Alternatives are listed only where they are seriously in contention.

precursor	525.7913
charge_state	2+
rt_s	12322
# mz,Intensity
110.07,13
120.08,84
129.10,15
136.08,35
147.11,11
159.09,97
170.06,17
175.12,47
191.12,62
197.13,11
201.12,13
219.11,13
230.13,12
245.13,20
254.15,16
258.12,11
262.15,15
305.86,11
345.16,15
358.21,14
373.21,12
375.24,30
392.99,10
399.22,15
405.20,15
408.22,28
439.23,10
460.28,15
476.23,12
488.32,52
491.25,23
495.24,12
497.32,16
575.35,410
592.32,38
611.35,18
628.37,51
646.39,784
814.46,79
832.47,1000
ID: AFWASLLSR
Assignment confidence: confident
Not ruled out: nothing close
Modifications: none; Elemental formula: C50H75N13O12; Monoisotopic mass: 1049.5658 Da; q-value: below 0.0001; Residues the ladder does not order: A1-F2
Marked peaks: 175.12 y1, 262.15 y2, 375.24 y3, 488.32 y4, 575.35 y5, 646.39 y6, 832.47 y7, 219.11 b2, 405.20 b3, 476.23 b4, 245.13 y2-NH3, 358.21 y3-NH3, 814.46 y7-H2O, 408.22 y7-NH3++, 191.12 a2, 201.12 int SL, 230.13 int WA-CO, 258.12 int WA, 345.16 int WAS, 120.08 F immonium, 159.09 W immonium

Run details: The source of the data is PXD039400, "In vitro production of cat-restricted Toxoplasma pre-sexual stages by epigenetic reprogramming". The study's record names Homo sapiens and Toxoplasma gondii RH. Recorded for this sample: strain: RH AP2XII-1 mAID / AP2XI-2 mAID; material: infected human foreskin fibroblast cells; genotype: AP2XII-1 and AP2XI-2 conditional double knockdown (auxin-inducible degron); treatment: indole-3-acetic acid (AP2 depletion); time: 48 h; medium: DMEM with 10% fetal bovine serum. The peptides come from proteins digested with trypsin. Measurements were performed with Q Exactive HF as the instrument.